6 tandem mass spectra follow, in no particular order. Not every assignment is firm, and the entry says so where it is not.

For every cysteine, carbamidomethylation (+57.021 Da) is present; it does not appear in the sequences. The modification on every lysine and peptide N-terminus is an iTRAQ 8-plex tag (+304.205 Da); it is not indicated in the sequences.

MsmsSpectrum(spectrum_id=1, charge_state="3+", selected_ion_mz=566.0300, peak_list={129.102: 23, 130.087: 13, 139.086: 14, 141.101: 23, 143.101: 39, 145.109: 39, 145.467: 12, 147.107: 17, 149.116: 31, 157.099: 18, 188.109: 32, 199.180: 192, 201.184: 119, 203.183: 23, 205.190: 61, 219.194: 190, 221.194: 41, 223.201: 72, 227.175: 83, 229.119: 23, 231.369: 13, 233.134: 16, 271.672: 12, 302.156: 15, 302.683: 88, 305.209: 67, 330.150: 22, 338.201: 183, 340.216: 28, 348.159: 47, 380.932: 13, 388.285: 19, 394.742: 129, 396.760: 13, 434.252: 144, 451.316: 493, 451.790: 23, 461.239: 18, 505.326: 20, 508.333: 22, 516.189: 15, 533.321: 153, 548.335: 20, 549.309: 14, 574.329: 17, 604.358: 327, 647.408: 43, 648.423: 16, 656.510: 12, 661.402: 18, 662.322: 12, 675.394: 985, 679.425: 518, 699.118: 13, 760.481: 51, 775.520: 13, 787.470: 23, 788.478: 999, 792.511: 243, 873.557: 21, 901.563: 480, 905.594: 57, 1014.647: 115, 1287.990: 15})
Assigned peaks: b5 (788.478), b4 (675.394), y3 (679.425), y1 (451.316), b6 (901.563), b3 (604.358), y4 (792.511), int LL-CO (199.180), b2 (533.321), b1 (434.252), b7 (1014.647), int LL (227.175), tag ion (305.209), y5 (905.594), a5 (760.481), y3^2 (340.216), int ID (229.119), a2 (505.326), y2-H2O (548.335), y4^2 (396.760)
Likeliest peptide: EVAALLLIDK selected as M+3
Certainty: 99%
Elemental formula: C64[13C]14H137N17[15N]2O21 | Theoretical neutral mass: 1692.0647 Da | Matched intensity: 76% | From protein: Rubisco expression protein (cbbX, A0A6B9XT36) | Observed mass: 1695.068 Da (M+3 peak)

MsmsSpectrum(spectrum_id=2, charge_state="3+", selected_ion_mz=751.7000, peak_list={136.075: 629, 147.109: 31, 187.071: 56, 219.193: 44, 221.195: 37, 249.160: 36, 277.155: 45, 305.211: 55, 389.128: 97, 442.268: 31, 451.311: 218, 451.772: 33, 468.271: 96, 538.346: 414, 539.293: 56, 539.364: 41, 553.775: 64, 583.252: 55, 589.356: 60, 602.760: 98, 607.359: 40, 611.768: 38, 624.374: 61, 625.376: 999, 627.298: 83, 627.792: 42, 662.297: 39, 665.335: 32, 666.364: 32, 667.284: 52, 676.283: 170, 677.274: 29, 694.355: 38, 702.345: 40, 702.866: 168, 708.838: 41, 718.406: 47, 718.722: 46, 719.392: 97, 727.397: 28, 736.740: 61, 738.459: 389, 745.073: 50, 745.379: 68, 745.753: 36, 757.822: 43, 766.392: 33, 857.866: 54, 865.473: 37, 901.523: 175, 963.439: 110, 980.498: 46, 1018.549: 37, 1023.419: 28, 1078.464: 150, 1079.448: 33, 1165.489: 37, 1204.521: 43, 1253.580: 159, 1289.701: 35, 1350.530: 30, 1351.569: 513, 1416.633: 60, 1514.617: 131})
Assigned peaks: y3 (625.376), Y immonium (136.075), b10 (1351.569), y2 (538.346), y4 (738.459), y1 (451.311), y5 (901.523), b10-H3PO4 (1253.580), b7 (1078.464), b11 (1514.617), b6 (963.439), int DSGE (389.128), b1 (468.271), y11^2 (745.379), b11-H3PO4 (1416.633), int GE (187.071), tag ion (305.211), b7-H3PO4 (980.498), y3-H2O (607.359), b8 (1165.489), b5-H3PO4 (766.392)
Likeliest peptide: YAGS[+79.9663]TVDSGEYLSSK selected as M+1
Certainty: 80%
Other contenders: YAGST[+79.9663]VDSGEYLSSK selected as M+1 20%
Localization is not certain.
From protein: ABC transporter domain-containing protein (PHATRDRAFT_27838, B7G0T6) | Observed mass: 2252.078 Da (M+1 peak)

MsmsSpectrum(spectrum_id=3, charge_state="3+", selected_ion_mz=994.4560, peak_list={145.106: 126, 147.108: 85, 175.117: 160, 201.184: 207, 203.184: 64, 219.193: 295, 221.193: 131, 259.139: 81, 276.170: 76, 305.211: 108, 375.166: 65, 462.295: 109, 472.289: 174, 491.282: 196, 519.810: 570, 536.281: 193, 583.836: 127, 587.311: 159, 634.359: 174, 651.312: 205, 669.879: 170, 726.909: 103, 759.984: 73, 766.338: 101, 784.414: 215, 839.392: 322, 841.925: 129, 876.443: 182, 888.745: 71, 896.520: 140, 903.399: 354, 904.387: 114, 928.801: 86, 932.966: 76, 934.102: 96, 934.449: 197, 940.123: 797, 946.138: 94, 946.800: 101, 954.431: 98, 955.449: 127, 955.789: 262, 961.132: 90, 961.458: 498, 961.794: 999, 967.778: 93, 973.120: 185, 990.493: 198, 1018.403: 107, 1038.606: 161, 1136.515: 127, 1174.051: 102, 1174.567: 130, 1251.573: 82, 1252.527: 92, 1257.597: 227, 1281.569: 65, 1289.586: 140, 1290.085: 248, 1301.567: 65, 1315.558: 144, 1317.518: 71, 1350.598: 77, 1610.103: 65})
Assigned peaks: prec-H3PO4^3 13C (961.794), b3^2 (519.810), prec-H3PO4^3 (961.458), y7 (903.399), y7-CH4SO (839.392), b8^2 (784.414), y5 (651.312), b12-H3PO4^2 (990.493), b1 (491.282), y4 (536.281), b10-H3PO4^2 (876.443), b5^2 (634.359), b6^2 (669.879), b3 (1038.606), y1 (175.117), y5-CH4SO (587.311), y11-H3PO4 (1315.558), b9^2 (841.925), b4^2 (583.836), b2^2 (462.295), tag ion (305.211), y8 (1018.403), b7^2 (726.909), b15-H3PO4^2 (1174.051), y6 (766.338), y2-NH3 (259.139), b11-H3PO4^2 (932.966)
Likeliest peptide: WKDQTANDDS[+79.9663]LDHDDIM[+15.9949]TR selected as M+1
Certainty: 99%
Elemental formula: C107[13C]14H191N34[15N]2O47PS | Theoretical neutral mass: 2979.3531 Da | Matched intensity: 53% | From protein: Uncharacterized protein (PTTT1_LOCUS11819, A0A8J9S1M2) | Observed mass: 2980.346 Da (M+1 peak)

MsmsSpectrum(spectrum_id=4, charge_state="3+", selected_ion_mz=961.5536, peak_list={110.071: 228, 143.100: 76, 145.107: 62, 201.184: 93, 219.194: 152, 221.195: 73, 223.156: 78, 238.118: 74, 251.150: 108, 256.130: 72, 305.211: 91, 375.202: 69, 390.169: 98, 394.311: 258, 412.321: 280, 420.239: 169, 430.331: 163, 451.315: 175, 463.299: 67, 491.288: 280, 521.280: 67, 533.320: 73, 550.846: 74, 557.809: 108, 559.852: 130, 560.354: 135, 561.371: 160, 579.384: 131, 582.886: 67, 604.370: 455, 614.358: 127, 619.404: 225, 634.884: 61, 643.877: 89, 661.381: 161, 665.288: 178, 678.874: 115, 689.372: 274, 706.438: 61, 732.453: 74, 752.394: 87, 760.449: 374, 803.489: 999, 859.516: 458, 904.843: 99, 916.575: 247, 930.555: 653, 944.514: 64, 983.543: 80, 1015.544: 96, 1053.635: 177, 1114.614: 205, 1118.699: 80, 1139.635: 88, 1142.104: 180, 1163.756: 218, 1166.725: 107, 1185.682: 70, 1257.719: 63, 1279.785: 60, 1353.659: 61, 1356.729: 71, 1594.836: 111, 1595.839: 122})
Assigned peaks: y5 (803.489), b2 (604.370), b1 (491.288), y6 (916.575), H immonium (110.071), y3 (619.404), b8 (1114.614), y7 (1053.635), y1 (451.315), y8 (1166.725), int LEM[+15.9949] (390.169), b7 (1015.544), tag ion (305.211), y19^2 (1139.635), b15^2 (983.543), int SPA-H2O (238.118), int SPA (256.130), b10 (1356.729), a1 (463.299), b6 (944.514), y4 (706.438)
Likeliest peptide: WLPAGDAVLEM[+15.9949]IVLHLPSPAK selected as M+1
Certainty: 99%
Elemental formula: C120[13C]14H217N31[15N]2O34S | Theoretical neutral mass: 2880.6397 Da | Matched intensity: 39% | From protein: Tr-type G domain-containing protein (PTTT1_LOCUS10886, A0A8J9X1A3) | Observed mass: 2881.639 Da (M+1 peak)

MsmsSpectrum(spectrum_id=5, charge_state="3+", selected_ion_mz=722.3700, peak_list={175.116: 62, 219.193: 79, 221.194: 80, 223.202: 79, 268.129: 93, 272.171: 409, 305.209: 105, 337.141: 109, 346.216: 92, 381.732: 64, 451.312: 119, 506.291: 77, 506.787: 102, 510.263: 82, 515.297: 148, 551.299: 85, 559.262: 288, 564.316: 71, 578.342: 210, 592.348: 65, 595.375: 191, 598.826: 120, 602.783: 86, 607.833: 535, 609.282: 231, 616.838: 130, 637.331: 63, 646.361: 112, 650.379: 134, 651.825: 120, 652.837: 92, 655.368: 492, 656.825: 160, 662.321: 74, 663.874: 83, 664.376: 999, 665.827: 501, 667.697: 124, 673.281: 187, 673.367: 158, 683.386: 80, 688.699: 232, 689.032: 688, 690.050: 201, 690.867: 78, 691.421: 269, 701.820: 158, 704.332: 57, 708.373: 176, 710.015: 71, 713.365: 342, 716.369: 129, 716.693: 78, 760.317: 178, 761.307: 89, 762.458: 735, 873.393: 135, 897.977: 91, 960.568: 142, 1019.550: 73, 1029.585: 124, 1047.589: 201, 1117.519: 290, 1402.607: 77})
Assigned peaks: b5 (762.458), y2 (272.171), y9 (1117.519), y9^2 (559.262), b4 (691.421), b3 (578.342), b8 (1047.589), y5 (673.281), y6 (760.317), y12^2 (701.820), b7 (960.568), y7 (873.393), prec-NH3^3 (716.369), b8-H2O (1029.585), y5^2 (337.141), tag ion (305.209), y12-H3PO4^2 (652.837), b15-H3PO4^2 (897.977), y10^2 (602.783), y9-H3PO4^2 (510.263), y6-H3PO4 (662.321), y9-H3PO4 (1019.550), y1 (175.116)
Likeliest peptide: TTAIAPTSPFLSPHS[+79.9663]PR selected as M+1
Certainty: 99%
Elemental formula: C87[13C]7H151N25[15N]O30P | Theoretical neutral mass: 2163.1032 Da | Matched intensity: 36% | From protein: Cdc23 domain-containing protein (PTTT1_LOCUS50263, A0A8J9SGD2) | Observed mass: 2164.088 Da (M+1 peak)

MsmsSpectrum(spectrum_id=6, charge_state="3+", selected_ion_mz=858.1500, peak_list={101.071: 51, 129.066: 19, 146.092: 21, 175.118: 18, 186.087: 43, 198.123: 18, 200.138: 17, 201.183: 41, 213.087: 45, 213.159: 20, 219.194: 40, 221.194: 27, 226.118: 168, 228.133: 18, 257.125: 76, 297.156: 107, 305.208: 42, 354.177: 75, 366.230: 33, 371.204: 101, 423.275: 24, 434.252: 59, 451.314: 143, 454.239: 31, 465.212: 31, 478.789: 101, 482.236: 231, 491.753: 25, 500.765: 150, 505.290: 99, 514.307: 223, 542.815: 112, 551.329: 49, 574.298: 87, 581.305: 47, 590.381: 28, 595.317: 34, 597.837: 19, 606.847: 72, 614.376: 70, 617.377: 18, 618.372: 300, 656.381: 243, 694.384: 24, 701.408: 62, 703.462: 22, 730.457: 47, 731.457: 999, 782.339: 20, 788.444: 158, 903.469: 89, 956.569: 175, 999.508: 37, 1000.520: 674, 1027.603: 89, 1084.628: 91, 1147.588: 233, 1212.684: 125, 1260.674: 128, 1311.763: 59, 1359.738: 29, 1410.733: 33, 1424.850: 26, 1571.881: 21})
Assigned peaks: b4 (731.457), y6 (1000.520), b3 (618.372), y7 (1147.588), int PQAGQ (482.236), b6 (956.569), int PQ (226.118), y4 (788.444), y6^2 (500.765), y1 (451.314), y8 (1260.674), b9 (1212.684), int PQA (297.156), b2 (505.290), b8 (1084.628), y5 (903.469), b7 (1027.603), y7^2 (574.298), int QAG (257.125), int PQAG (354.177), y2 (614.376), y3 (701.408), b10 (1311.763), b1 (434.252), Q immonium (101.071), int PQAGQV (581.305), int PD (213.087), int GQ (186.087), y9 (1359.738), a3 (590.381), b11 (1424.850), y6-H2O^2 (491.753), a4 (703.462), int VL (213.159), int AG (129.066), int QV (228.133), int PQ-CO (198.123), int QV-CO (200.138)
Likeliest peptide: EAILPQAGQVLFPDSSYK selected as M+1
Certainty: 99%
Elemental formula: C104[13C]14H187N27[15N]2O34 | Theoretical neutral mass: 2570.4206 Da | Matched intensity: 77% | From protein: Acetyl-coa carboxylase (ACC1, B7G7S4) | Observed mass: 2571.428 Da (M+1 peak)

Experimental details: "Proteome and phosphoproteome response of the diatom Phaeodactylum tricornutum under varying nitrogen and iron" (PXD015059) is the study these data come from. Biological source: Phaeodactylum tricornutum. Digested with trypsin. MS used: LTQ Orbitrap Velos.